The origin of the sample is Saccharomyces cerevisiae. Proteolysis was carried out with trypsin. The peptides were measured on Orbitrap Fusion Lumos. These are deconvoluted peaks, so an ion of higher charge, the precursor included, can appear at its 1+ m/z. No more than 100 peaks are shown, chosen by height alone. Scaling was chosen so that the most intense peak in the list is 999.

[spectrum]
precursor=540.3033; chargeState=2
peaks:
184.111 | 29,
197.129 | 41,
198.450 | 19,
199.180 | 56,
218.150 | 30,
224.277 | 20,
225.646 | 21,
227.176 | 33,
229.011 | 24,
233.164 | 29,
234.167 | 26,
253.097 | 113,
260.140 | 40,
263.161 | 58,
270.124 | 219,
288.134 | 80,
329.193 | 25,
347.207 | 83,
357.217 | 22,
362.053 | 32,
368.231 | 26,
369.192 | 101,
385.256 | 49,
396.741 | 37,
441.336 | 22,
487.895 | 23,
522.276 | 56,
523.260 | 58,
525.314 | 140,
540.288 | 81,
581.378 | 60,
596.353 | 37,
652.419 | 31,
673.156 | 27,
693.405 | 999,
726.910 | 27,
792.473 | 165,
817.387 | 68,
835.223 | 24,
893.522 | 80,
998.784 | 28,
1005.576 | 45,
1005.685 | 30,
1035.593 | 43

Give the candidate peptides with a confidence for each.
WTVPAPVGPR
Probability: 99%

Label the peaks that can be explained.
VP internal	197.129
a2	260.140
y5^2	263.161
b2-H2O	270.124
b2	288.134
y3	329.193
y7^2	347.207
b3-H2O	369.192
y8^2	396.741
y5	525.314
y6	596.353
y7	693.405
y8	792.473
y9	893.522

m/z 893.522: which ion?
The peak at m/z 893.522 is y9: the last 9 residues (TVPAPVGPR), charge 1+.

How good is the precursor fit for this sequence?
-0.3 ppm, based on a calculated m/z of 540.3035.